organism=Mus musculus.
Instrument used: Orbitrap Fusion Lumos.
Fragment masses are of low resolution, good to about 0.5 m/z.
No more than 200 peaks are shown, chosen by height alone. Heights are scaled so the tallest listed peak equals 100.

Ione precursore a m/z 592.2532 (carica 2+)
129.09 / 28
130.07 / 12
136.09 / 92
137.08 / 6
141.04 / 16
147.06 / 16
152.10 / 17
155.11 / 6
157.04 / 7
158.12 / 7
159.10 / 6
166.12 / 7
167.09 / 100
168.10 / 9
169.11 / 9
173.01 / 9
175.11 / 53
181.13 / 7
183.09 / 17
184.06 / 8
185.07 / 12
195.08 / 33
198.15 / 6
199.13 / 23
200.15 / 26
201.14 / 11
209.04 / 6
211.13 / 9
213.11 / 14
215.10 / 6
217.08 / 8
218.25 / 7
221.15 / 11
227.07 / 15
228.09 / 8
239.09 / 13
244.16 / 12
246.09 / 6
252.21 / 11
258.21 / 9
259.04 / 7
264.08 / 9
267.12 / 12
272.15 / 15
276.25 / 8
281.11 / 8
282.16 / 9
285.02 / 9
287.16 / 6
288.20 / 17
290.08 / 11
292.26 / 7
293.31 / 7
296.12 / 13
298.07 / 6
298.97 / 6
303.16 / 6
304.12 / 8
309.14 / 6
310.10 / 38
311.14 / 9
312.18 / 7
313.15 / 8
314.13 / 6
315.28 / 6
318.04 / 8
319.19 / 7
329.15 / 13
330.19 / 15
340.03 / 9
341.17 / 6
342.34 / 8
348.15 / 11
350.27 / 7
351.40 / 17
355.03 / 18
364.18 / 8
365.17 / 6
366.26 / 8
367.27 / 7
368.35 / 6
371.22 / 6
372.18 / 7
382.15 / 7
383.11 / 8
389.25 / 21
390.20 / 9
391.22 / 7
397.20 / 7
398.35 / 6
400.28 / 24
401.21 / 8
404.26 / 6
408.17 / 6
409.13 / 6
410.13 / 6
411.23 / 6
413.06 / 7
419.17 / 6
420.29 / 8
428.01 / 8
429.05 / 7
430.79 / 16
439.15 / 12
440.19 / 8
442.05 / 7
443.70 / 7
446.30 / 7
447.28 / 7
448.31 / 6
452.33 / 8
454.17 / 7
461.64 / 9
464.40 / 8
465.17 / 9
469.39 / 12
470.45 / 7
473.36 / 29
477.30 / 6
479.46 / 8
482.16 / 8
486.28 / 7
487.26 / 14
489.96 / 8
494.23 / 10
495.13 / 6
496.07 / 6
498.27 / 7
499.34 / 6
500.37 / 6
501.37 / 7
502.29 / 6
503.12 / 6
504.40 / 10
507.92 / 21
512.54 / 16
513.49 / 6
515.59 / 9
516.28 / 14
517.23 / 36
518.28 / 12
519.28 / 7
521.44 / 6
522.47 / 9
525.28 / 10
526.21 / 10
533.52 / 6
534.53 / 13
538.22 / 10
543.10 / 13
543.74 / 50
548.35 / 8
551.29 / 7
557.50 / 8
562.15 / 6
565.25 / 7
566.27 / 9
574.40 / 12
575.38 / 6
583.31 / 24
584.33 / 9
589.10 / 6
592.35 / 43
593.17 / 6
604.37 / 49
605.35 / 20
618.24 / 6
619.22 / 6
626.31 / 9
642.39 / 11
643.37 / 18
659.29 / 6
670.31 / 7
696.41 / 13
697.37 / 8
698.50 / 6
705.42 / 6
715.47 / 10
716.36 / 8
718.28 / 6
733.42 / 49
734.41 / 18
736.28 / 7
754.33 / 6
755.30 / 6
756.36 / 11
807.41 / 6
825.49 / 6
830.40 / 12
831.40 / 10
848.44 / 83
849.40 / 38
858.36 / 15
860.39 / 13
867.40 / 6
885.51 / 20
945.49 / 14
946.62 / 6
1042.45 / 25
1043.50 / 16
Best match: AS[Phospho]PDESQTLR
Conf.: very high, 99%
Chemical formula: C44H75N14O22P | Monoisotopic mass: 1182.4918 Da | Cleavages seen: 8 of 9 | Observed mass: 1182.492 Da
Assigned peaks: y1 (175.11) | y2 (288.20) | y3 (389.25) | y4 (517.23) | y5 (604.37) | y6 (733.42) | y7 (848.44) | y8 (945.49) | y8(2+) (473.36) | b2 (239.09) | y3-H2O (371.22) | y7-H2O (830.40) | b2-H3PO4 (141.04) | b5-H3PO4 (482.16) | b5-H2O (562.15) | a2 (211.13) | precursor-H3PO4(2+) (543.74) | precursor-H2O(2+) (583.31) | y4 isotope (518.28) | y5 isotope (605.35) | y6 isotope (734.41) | y7 isotope (849.40) | y8 isotope (946.62)